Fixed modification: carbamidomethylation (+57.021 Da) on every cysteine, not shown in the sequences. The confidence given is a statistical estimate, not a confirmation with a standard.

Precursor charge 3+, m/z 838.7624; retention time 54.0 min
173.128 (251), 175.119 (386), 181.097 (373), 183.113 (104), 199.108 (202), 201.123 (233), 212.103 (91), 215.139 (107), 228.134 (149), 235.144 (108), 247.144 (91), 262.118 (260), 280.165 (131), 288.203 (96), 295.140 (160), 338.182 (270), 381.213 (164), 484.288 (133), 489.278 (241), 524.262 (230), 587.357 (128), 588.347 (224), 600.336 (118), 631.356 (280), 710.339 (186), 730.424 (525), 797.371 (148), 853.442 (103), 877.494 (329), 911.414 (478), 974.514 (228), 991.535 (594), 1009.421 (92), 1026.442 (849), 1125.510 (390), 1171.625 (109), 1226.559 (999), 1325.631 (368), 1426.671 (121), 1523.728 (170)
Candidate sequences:
  KQGGLFVFNPTVTVDNSWWYR, probability 0.99
Mass error: +6.4 ppm
Share of listed intensity explained: 85%
Bonds covered: 16 of 20
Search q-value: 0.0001
From protein: Glucose-1-phosphate adenylyltransferase (glgD, C7G8C4)
Residues: 78-98
Neutral mass: 2513.265 Da
Assigned peaks: 175.119 y1, 338.182 y2, 524.262 y3, 710.339 y4, 797.371 y5, 911.414 y6, 1026.442 y7, 1125.510 y8, 1226.559 y9, 1325.631 y10, 1426.671 y11, 1523.728 y12, 484.288 b5, 631.356 b6, 730.424 b7, 877.494 b8, 991.535 b9, 1009.421 y7-17, 974.514 b9-17, 1171.625 b11-18, 173.128 internal TV-28, 181.097 internal PT-18, 183.113 internal TV-18, 199.108 internal PT, 201.123 internal TV, 212.103 internal NP, 228.134 internal GGL, 247.144 internal FV, 262.118 internal FN

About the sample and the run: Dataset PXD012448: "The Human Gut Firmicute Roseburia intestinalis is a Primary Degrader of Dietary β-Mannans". The specimen is from Roseburia intestinalis L1-82. Recorded for this sample: strain: L1-82; genome: PRJNA30005; medium: YCFA with 0.5% glucose; time: mid-exponential phase. Peptides were produced with trypsin as the protease. The mass spectrometer used was Q Exactive, with HCD as the fragmentation method.